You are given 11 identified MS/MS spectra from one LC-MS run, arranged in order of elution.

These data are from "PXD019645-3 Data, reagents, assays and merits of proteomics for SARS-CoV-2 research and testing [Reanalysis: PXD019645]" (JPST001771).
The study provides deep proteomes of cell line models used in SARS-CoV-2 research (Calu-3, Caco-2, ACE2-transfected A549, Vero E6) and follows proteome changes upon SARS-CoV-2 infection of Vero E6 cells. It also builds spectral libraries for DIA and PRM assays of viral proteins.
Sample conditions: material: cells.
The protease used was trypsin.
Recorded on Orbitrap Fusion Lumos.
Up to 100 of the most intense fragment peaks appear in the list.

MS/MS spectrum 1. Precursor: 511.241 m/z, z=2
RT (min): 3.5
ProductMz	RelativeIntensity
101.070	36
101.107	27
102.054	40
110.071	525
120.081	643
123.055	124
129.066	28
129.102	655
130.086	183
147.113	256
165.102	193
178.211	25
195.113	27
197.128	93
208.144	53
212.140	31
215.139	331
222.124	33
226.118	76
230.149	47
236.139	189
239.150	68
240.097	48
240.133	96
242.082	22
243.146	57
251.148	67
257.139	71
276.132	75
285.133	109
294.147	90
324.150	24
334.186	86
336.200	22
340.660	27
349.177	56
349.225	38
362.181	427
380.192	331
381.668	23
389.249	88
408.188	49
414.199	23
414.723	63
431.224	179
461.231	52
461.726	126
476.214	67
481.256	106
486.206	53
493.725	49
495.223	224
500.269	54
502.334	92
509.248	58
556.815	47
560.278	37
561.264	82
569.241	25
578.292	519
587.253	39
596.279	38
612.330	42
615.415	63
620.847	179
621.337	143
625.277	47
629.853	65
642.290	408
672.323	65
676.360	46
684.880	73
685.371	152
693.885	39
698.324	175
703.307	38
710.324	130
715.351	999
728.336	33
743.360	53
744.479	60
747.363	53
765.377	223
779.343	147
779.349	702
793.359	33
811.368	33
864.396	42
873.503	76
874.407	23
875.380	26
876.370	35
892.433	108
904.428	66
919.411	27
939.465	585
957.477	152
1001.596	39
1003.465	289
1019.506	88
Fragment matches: {"101.107": "Imm-K", "102.054": "a1", "110.071": "Imm-H", "120.081": "Imm-F", "129.102": "y1-H2O", "130.086": "y1-NH3", "147.113": "y1", "215.139": "a2", "230.149": "y2-CH4SO", "294.147": "y2", "362.181": "b3-H2O", "380.192": "b3", "381.668": "y6-NH3^2", "408.188": "y3", "431.224": "y4-CH4SO", "486.206": "int(HFSN)", "495.223": "y4", "509.248": "b4-H2O", "578.292": "y5-CH4SO", "596.279": "b5-H2O", "642.290": "y5", "710.324": "b6-H2O", "715.351": "y6-CH4SO", "728.336": "b6", "779.349": "y6", "811.368": "b7-CH4SO", "892.433": "y7"}
Candidate sequences:
* ELHFSNM[Oxidation]K 99%
Mods: oxidation on M7
Theoretical neutral mass: 1020.4699 Da

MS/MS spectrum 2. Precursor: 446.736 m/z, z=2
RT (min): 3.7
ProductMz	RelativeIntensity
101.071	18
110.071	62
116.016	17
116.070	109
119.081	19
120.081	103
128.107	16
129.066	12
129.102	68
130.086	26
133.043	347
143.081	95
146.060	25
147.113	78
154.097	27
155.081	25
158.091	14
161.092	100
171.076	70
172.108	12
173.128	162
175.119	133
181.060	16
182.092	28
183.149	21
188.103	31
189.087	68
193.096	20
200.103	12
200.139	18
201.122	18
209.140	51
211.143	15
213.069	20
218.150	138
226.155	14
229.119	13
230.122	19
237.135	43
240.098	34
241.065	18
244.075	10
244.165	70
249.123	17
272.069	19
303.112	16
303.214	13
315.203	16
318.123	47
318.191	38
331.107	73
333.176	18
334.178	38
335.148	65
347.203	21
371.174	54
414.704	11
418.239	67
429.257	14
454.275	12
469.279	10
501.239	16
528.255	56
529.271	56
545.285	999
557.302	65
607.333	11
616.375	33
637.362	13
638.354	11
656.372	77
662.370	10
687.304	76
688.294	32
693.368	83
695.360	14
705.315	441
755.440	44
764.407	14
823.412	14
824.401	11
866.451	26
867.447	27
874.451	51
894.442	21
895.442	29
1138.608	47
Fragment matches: {"101.071": "a1", "120.081": "Imm-F", "158.091": "y1-NH3", "172.108": "a2", "175.119": "y1", "182.092": "b2-H2O", "200.103": "b2", "347.203": "y3", "418.239": "y4", "528.255": "b5-H2O", "529.271": "y5-NH3", "693.368": "y6", "764.407": "y7"}
Candidate sequences:
* QAFQATAR 90%
Mods: none
Theoretical neutral mass: 891.4563 Da

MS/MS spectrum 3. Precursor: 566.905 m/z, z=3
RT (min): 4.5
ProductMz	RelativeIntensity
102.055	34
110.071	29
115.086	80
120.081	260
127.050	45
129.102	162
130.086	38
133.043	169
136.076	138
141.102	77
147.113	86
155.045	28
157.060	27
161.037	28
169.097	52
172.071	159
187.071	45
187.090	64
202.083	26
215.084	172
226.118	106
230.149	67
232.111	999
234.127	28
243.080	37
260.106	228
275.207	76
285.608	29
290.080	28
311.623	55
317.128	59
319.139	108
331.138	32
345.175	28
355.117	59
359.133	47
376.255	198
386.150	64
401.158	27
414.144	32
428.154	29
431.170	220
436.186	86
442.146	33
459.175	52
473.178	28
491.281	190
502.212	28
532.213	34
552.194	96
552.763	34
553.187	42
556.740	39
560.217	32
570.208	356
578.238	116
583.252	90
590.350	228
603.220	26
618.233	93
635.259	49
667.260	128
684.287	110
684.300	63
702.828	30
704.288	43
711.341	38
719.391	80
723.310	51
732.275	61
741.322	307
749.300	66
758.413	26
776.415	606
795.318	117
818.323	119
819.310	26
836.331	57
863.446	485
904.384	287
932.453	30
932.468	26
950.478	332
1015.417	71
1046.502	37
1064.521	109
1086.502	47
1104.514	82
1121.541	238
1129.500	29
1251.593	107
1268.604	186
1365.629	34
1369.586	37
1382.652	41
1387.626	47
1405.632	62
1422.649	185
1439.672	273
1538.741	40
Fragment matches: {"102.055": "Imm-E", "110.071": "Imm-H", "120.081": "Imm-F", "129.102": "y1-H2O", "130.086": "y1-NH3", "133.043": "a1", "136.076": "Imm-Y", "147.113": "y1", "285.608": "b5^2", "355.117": "b3", "436.186": "y3", "442.146": "b4", "552.194": "b5-H2O", "553.187": "b5-NH3", "556.740": "y9-NH3^2", "570.208": "b5", "583.252": "y4", "667.260": "b6", "684.300": "y5", "723.310": "y6-H2O", "741.322": "y6", "795.318": "b7", "904.384": "y7", "1129.500": "y9"}
Candidate sequences:
* C[Carbamidomethyl]GHSQPQYGTFC[Carbamidomethyl]EK 99%
Mods: carbamidomethylation on C1 and carbamidomethylation on C12
Theoretical neutral mass: 1697.6926 Da

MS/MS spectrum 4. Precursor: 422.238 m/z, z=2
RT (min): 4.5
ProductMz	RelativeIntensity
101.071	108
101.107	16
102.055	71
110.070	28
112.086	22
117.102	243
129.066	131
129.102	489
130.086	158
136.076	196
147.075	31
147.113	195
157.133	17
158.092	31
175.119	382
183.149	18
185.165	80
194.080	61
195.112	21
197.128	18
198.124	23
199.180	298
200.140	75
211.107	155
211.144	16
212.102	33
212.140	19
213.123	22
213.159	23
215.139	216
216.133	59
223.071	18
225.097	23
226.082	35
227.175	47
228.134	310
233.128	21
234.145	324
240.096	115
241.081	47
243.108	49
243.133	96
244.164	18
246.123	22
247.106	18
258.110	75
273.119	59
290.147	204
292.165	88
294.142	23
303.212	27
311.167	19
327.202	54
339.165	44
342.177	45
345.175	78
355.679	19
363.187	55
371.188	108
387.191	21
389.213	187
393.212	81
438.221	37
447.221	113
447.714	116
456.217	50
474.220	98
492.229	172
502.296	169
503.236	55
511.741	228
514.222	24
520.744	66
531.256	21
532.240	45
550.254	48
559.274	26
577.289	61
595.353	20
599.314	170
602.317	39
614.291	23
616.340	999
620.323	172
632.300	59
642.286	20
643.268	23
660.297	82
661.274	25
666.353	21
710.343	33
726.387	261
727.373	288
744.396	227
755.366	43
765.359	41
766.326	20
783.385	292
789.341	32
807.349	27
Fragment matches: {"101.071": "Imm-Q", "112.086": "Imm-R-NH3", "158.092": "y1-NH3", "175.119": "y1", "200.140": "a2", "211.107": "b2-NH3", "228.134": "b2", "273.119": "y2-NH3", "290.147": "y2", "327.202": "int(NLV)", "342.177": "b3", "389.213": "y3", "502.296": "y4", "599.314": "y5-NH3", "616.340": "y5", "726.387": "y6-H2O", "727.373": "y6-NH3", "744.396": "y6"}
Candidate sequences:
* VQNLVDR 99%
Mods: none
Theoretical neutral mass: 842.4610 Da

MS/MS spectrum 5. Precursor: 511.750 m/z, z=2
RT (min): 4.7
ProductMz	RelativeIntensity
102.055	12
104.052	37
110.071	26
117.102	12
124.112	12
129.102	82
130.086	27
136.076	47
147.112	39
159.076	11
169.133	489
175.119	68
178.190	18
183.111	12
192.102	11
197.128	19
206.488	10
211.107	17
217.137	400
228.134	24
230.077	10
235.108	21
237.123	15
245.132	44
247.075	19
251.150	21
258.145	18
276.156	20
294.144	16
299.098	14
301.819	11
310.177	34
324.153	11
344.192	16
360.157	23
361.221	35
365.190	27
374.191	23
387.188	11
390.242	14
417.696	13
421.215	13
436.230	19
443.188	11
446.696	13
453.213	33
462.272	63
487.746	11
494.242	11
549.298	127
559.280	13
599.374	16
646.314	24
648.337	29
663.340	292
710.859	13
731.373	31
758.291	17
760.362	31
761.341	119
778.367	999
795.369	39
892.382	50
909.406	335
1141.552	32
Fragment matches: {"104.052": "Imm-M", "175.119": "y1", "217.137": "a2", "230.077": "int(DN)", "245.132": "b2", "247.075": "int(MD)", "344.192": "y3-NH3", "360.157": "b3", "361.221": "y3", "446.696": "y8-NH3^2", "462.272": "y4", "549.298": "y5", "646.314": "y6-NH3", "663.340": "y6", "760.362": "y7-H2O", "761.341": "y7-NH3", "778.367": "y7", "892.382": "y8-NH3", "909.406": "y8"}
Candidate sequences:
* LMDNSTSVR 99%
Mods: none
Theoretical neutral mass: 1021.4862 Da

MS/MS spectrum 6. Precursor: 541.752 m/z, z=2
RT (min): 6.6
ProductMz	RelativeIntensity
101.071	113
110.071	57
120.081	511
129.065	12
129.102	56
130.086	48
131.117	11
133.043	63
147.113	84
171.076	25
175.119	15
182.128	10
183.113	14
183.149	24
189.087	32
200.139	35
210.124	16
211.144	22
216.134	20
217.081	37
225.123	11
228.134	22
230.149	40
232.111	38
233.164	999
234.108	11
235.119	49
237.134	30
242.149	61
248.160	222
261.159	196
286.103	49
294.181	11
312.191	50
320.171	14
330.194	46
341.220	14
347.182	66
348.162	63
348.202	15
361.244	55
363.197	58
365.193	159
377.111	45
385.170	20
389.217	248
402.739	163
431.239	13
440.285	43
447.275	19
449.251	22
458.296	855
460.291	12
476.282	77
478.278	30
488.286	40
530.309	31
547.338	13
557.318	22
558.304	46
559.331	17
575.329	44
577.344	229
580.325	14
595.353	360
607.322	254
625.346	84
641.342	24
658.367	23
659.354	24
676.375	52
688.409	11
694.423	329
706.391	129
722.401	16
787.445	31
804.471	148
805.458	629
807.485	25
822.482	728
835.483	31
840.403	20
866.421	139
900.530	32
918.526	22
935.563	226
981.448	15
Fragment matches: {"133.043": "Imm-C(cam)", "175.119": "y1", "189.087": "a2", "217.081": "b2", "363.197": "y3", "377.111": "b3", "476.282": "y4", "607.322": "y5", "706.391": "y6", "866.421": "y7", "981.448": "y8"}
Candidate sequences:
* TDC[Carbamidomethyl]VMISTR 90%
Mods: carbamidomethylation on C3
Theoretical neutral mass: 1081.4896 Da

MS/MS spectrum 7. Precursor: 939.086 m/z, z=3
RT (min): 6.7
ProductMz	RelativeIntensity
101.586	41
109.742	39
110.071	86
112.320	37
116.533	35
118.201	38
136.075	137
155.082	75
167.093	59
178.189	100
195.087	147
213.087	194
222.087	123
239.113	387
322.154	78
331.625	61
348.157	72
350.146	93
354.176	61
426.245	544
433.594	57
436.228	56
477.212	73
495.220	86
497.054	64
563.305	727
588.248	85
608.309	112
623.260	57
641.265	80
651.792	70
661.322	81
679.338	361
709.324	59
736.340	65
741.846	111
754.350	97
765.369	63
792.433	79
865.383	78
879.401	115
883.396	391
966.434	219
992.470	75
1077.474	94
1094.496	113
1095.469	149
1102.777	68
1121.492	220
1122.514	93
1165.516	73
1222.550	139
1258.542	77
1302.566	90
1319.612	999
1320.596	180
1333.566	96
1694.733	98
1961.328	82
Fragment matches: {"110.071": "Imm-H", "136.075": "Imm-Y", "155.082": "int(PG)", "213.087": "int(PD)", "239.113": "b2", "350.146": "int(HPD)", "354.176": "int(PGAQ)", "426.245": "y4", "563.305": "y5", "588.248": "b5", "641.265": "int(PDHFGS)", "651.792": "y13-NH3^2", "741.846": "y14^2", "765.369": "y7", "879.401": "y8", "966.434": "y9", "992.470": "b9", "1077.474": "y10-NH3", "1094.496": "y10", "1121.492": "b10", "1165.516": "y11", "1222.550": "y12", "1302.566": "y13-NH3", "1319.612": "y13", "1333.566": "b12", "1694.733": "y16"}
Candidate sequences:
* THPDHFGSLEPDYPGAQSNSDHPGPR 99%
Mods: none
Theoretical neutral mass: 2814.2382 Da

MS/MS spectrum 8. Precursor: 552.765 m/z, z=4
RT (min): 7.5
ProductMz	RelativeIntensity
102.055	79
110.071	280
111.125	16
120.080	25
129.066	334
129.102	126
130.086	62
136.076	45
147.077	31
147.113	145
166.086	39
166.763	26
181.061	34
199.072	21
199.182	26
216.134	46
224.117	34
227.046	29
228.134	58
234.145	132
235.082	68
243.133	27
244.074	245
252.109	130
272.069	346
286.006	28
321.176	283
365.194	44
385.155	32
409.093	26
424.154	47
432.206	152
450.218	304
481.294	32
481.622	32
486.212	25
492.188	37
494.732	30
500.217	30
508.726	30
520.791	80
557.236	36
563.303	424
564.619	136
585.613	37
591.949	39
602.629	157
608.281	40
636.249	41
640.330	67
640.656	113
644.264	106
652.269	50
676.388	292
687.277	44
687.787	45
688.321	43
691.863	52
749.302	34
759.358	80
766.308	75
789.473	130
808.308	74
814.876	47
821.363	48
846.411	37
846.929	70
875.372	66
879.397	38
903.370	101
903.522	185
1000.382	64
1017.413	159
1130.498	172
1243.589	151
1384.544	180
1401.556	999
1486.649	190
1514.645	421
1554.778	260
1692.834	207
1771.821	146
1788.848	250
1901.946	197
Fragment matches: {"102.055": "a1", "110.071": "Imm-H", "129.102": "y1-H2O", "130.086": "y1-NH3", "147.113": "y1", "216.134": "y2-H2O", "228.134": "int(IN)", "234.145": "y2", "243.133": "int(IE)", "252.109": "int(NH)", "272.069": "b2-H2O", "321.176": "y3", "365.194": "int(INH)", "385.155": "b3-H2O", "432.206": "y4-H2O", "450.218": "y4", "520.791": "y9^2", "563.303": "y5", "564.619": "y15^3", "602.629": "y16^3", "636.249": "b5-H2O", "640.330": "y17^3", "644.264": "b11-H2O^2", "676.388": "y6", "691.863": "y12^2", "789.473": "y7", "808.308": "b7-H2O", "846.411": "y15^2", "903.522": "y8", "1401.556": "b12-H2O", "1514.645": "b13-H2O", "1554.778": "y14", "1788.848": "y16-NH3", "1901.946": "y17-NH3"}
Candidate sequences:
* EC[Carbamidomethyl]INHGDLNDHNILIESSK 99%
Mods: carbamidomethylation on C2
Theoretical neutral mass: 2207.0277 Da

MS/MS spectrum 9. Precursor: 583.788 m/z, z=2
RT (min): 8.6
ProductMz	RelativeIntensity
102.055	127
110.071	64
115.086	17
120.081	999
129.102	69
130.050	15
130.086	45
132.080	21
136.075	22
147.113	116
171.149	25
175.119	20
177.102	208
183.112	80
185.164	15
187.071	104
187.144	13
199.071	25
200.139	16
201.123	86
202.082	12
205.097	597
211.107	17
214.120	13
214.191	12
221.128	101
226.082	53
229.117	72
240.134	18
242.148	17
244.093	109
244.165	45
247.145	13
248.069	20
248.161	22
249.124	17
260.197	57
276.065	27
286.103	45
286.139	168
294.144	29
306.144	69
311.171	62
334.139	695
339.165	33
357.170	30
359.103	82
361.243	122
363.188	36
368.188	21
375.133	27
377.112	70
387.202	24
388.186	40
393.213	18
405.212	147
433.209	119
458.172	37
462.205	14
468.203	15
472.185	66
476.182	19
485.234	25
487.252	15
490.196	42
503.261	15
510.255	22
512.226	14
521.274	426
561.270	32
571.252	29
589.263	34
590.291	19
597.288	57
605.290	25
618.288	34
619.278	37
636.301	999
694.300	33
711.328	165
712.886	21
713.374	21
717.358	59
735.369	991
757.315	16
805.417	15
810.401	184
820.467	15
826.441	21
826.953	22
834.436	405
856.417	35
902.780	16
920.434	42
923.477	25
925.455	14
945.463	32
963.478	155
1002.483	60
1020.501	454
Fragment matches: {"102.055": "a1", "120.081": "Imm-F", "129.102": "y1-H2O", "130.086": "y1-NH3", "147.113": "y1", "226.082": "b2-H2O", "244.093": "b2", "339.165": "b3-H2O", "363.188": "y3", "510.255": "y4", "597.288": "y5", "694.300": "y6-NH3", "711.328": "y6", "810.401": "y7", "923.477": "y8", "1020.501": "y9-NH3"}
Candidate sequences:
* ENIVNSFTDK 99%
Mods: none
Theoretical neutral mass: 1165.5615 Da

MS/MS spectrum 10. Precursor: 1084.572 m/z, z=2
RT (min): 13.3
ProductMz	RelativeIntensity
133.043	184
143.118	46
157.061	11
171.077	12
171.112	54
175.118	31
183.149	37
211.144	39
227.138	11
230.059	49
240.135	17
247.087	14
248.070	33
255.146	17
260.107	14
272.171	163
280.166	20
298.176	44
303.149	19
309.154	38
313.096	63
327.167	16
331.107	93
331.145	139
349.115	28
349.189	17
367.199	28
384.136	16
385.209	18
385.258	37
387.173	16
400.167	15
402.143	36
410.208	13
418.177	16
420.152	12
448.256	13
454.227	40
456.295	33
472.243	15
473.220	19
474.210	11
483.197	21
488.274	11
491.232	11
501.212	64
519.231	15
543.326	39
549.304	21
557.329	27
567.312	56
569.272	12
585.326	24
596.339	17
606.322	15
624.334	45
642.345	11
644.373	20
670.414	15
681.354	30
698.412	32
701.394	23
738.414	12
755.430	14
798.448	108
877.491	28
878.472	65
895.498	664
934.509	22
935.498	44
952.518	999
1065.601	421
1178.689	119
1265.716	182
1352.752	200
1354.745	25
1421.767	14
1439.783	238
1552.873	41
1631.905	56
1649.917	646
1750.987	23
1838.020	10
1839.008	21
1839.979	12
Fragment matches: {"133.043": "Imm-C(cam)", "143.118": "a2", "171.112": "b2", "175.118": "y1", "183.149": "int(PL-CO)", "211.144": "int(PL)", "230.059": "int(C[Carbamidomethyl]S-H2O)", "248.070": "int(C[Carbamidomethyl]S)", "255.146": "y2-NH3", "260.107": "int(VC[Carbamidomethyl])", "272.171": "y2", "280.166": "int(PLS-H2O)", "298.176": "int(PLS)", "303.149": "a3", "309.154": "int(GPPG)", "331.107": "int(C[Carbamidomethyl]ST-H2O)", "331.145": "b3", "349.115": "int(C[Carbamidomethyl]ST)", "385.209": "int(PLSS)", "385.258": "y3", "400.167": "b4-H2O", "418.177": "b4", "456.295": "y4", "472.243": "int(PLSSS)", "491.232": "a5", "501.212": "b5-H2O", "519.231": "b5", "543.326": "y5", "585.326": "int(PLSSSL)", "644.373": "y6", "701.394": "y7", "798.448": "y8", "877.491": "y9-H2O", "878.472": "y9-NH3", "895.498": "y9", "934.509": "y10-H2O", "935.498": "y10-NH3", "952.518": "y10", "1065.601": "y11", "1178.689": "y12", "1265.716": "y13", "1352.752": "y14", "1421.767": "y15-H2O", "1439.783": "y15", "1552.873": "y16", "1631.905": "y17-H2O", "1649.917": "y17", "1750.987": "y18", "1838.020": "y19", "1839.008": "y19 13C"}
Candidate sequences:
* AVC[Carbamidomethyl]STPLSSSLLGPPGTSALPR 99%
Mods: carbamidomethylation on C3
Theoretical neutral mass: 2167.1307 Da

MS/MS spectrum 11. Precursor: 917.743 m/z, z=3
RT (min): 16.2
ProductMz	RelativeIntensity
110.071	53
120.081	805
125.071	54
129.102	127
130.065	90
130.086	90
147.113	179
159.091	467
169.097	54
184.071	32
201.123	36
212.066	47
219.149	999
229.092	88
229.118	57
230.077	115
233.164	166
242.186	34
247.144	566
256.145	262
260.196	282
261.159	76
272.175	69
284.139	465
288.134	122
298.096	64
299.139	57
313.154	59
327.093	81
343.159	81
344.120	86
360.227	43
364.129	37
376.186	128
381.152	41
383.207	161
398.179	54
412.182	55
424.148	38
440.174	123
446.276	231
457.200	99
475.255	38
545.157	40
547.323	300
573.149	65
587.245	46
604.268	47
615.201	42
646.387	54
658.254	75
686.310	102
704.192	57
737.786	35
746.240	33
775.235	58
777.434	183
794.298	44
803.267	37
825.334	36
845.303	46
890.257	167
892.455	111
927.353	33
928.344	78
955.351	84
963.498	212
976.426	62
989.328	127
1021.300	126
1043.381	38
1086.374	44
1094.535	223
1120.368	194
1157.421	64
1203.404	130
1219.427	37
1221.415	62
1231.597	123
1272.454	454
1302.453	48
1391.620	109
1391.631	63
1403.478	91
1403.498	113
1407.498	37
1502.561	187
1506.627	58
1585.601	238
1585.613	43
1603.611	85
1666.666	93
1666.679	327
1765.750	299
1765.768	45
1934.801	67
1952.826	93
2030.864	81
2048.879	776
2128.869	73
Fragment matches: {"110.071": "Imm-H", "120.081": "Imm-F", "129.102": "y1-H2O", "130.086": "y1-NH3", "147.113": "y1", "159.091": "Imm-W", "201.123": "int(VT)", "219.149": "a2", "229.092": "int(NN)", "229.118": "int(LD)", "230.077": "int(DN)", "233.164": "int(FL-CO)", "242.186": "y2-H2O", "247.144": "b2", "256.145": "int(PW-CO)", "260.196": "y2", "261.159": "int(FL)", "284.139": "int(PW)", "288.134": "int(TW)", "298.096": "int(C[Carbamidomethyl]H)", "343.159": "int(LDN)", "344.120": "int(DNN)", "360.227": "b3", "376.186": "int(FLD)", "383.207": "int(PWV)", "398.179": "int(NPW)", "446.276": "y3", "457.200": "int(LDNN)", "475.255": "b4", "547.323": "y4", "646.387": "y5", "686.310": "b6-NH3", "777.434": "y6", "825.334": "y13-NH3^2", "892.455": "y7", "963.498": "y8", "976.426": "y15^2", "1094.535": "y9", "1231.597": "y10", "1391.631": "y11", "1666.679": "y13", "1765.750": "y14", "1934.801": "y15-NH3", "2030.864": "y16-H2O", "2048.879": "y16"}
Candidate sequences:
* VFLDNNPWVC[Carbamidomethyl]DC[Carbamidomethyl]HMADMVTWLK 99%
Mods: carbamidomethylation on C10 and carbamidomethylation on C12
Theoretical neutral mass: 2750.2114 Da